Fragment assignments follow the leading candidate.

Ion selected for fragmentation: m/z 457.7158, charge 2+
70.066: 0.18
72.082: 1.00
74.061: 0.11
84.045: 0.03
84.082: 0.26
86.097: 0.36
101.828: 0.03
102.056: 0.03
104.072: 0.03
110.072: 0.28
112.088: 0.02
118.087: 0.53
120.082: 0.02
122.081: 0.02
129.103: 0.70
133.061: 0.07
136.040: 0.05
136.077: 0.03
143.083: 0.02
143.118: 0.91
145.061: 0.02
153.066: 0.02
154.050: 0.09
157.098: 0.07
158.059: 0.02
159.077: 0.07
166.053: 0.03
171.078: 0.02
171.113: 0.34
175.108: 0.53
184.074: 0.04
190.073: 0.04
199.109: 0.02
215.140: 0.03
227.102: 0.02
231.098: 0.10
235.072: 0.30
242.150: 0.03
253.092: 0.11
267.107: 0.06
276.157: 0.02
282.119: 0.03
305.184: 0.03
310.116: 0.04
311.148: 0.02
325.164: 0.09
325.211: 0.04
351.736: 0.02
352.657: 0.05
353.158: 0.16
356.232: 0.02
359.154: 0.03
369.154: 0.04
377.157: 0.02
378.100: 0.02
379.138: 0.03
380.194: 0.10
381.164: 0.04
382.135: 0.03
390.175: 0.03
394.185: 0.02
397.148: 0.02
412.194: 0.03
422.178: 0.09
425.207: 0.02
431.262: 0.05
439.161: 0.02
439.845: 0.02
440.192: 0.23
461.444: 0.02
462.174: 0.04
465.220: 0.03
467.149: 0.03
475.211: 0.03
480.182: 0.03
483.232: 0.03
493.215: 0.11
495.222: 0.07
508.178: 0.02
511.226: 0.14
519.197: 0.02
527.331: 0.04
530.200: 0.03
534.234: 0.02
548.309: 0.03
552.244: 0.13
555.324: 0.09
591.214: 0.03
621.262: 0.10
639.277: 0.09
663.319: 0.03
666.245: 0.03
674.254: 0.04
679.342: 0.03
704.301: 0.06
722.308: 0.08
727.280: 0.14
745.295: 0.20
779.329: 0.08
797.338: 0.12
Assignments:
y1+ +V	118.087
y2+ +G	175.108
y3+ +T	276.157
b3+ +IEH	380.194
b4+ +D	495.222
b5+ +G	552.244
b6+ +S	639.277
b8+ +TG	797.338
y2-H2O+	157.098
b5-H2O+	534.234
b6-H2O+	621.262
b7-H2O+	722.308
b8-H2O+	779.329
b8-H2O++	390.175
a2+	215.140
internal HDG	310.116
internal EHD	382.135
internal HDGS	397.148
internal EHDG	439.161
immonium V	72.082
immonium T	74.061
immonium E-H2O	84.045
immonium L/I	86.097
immonium E	102.056
immonium H	110.072
Shortlist:
1) IEHDGSTGV (prob. 99%)
Modified residues: none; Molecular formula: C37H59N11O16; Theoretical neutral mass: 913.4141 Da; Precursor mass error: +3.2 ppm; Bond coverage: 6 of 8; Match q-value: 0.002; Order not fixed by the main ion series: I1-H3

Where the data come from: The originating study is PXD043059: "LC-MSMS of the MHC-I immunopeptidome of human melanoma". Taxonomy: Homo sapiens. Sample conditions: extract: MHC class I immunoprecipitated peptides. These peptides were analyzed without prior protease digestion. Acquired on orbitrap.